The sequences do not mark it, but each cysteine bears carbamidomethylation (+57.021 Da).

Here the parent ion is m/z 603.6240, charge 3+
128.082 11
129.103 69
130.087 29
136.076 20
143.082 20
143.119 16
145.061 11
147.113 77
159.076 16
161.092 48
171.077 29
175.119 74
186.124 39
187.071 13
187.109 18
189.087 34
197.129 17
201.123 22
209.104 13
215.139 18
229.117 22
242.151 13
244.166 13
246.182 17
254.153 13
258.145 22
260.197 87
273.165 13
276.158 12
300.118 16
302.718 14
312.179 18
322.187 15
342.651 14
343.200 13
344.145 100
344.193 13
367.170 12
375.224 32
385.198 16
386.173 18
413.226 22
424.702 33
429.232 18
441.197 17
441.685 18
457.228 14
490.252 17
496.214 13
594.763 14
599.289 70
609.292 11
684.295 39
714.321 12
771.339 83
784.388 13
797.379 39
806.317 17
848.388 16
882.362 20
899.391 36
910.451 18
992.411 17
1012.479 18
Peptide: TSESAHALIQGDGETHR
Chance of being right: 99%
Mods: none; Matched intensity: 39%; Bonds covered: 10 of 16; Protein: MATH domain-containing protein (pqn-87, G2HK03); Taxon: Caenorhabditis elegans; Order not fixed by the main ion series: T1-S2, E3-A7, G13-E14
Ions assigned: 175.119 [y1], 312.179 [y2], 413.226 [y3], 599.289 [y5], 714.321 [y6], 771.339 [y7], 386.173 [y7++], 899.391 [y8], 1012.479 [y9], 189.087 [b2], 684.295 [b7], 342.651 [b7++], 797.379 [b8], 882.362 [y8-NH3], 441.197 [y8-H2O++], 441.685 [y8-NH3++], 171.077 [b2-H2O], 300.118 [b3-H2O], 161.092 [a2], 322.187 [internal-HAL], 367.170 [internal-SAHA]

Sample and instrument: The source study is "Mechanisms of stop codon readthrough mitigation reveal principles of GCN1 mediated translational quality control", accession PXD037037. Species in the dataset: Caenorhabditis elegans and Homo sapiens. The digestion used trypsin. Spectra were recorded on Q Exactive HF using HCD fragmentation.